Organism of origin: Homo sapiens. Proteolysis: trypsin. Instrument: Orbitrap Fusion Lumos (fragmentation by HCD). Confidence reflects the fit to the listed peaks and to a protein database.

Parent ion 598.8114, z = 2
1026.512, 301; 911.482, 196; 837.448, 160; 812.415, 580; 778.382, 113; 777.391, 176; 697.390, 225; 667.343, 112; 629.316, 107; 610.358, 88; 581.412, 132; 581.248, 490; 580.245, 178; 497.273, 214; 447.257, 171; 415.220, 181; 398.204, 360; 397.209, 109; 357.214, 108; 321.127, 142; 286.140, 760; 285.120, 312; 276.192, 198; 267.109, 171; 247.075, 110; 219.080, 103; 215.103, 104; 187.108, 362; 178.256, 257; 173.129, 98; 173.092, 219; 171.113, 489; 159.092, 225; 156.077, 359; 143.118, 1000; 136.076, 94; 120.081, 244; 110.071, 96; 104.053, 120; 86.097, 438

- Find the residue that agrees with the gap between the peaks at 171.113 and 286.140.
  The spacing of 115.027 matches aspartate (D), whose residue mass is 115.027.

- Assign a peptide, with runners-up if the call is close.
  GLDVDSLVIEH
Match confidence: 99%
Other possibilities: none

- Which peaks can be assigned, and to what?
  86.097 is L/I immonium | 110.071 is H immonium | 143.118 is a2 | 156.077 is y1 | 171.113 is b2 | 187.108 is internal DV-CO | 215.103 is internal DV | 267.109 is y2-H2O | 285.120 is y2 | 286.140 is b3 | 398.204 is y3 | 415.220 is internal VDSL | 497.273 is y4 | 610.358 is y5 | 697.390 is y6 | 812.415 is y7 | 911.482 is y8 | 1026.512 is y9

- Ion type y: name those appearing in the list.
  y1, y2, y3, y4, y5, y6, y7, y8 and y9.